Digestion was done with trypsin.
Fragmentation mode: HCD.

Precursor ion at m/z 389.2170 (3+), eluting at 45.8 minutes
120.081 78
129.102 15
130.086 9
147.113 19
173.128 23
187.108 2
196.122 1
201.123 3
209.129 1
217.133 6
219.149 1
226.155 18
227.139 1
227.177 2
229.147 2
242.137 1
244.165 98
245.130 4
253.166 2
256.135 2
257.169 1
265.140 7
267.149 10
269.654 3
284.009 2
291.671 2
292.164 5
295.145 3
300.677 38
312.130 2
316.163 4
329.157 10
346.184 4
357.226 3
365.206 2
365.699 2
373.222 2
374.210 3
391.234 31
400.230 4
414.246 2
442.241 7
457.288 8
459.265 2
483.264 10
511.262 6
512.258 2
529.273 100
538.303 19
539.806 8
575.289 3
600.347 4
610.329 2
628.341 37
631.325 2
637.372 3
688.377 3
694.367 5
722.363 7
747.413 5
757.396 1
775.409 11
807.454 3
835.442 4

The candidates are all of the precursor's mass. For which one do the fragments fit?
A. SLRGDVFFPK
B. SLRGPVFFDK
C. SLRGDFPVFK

A.

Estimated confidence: 99%
Explained peaks: 529.273: b5 | 244.165: y2 | 120.081: imm(F) | 628.341: b6 | 391.234: y3 | 173.128: a2 | 538.303: y4 | 147.113: y1 | 226.155: y2-H2O | 129.102: y1-H2O | 775.409: b7 | 329.157: int RGD | 483.264: y8++ | 267.149: int FF-CO | 130.086: y1-NH3 | 539.806: y9++ | 265.140: b5++ | 442.241: int LRGD | 511.262: b5-H2O | 217.133: int FP-CO | 747.413: a7 | 245.130: int FP | 600.347: a6 | 201.123: b2 | 269.654: y4++ | 295.145: int FF | 357.226: b3 | 374.210: y3-NH3 | 637.372: y5 | 373.222: y3-H2O | 414.246: b4 | 610.329: b6-H2O | 256.135: b5-H2O++ | 757.396: b7-H2O | 227.139: y2-NH3 | 196.122: y3++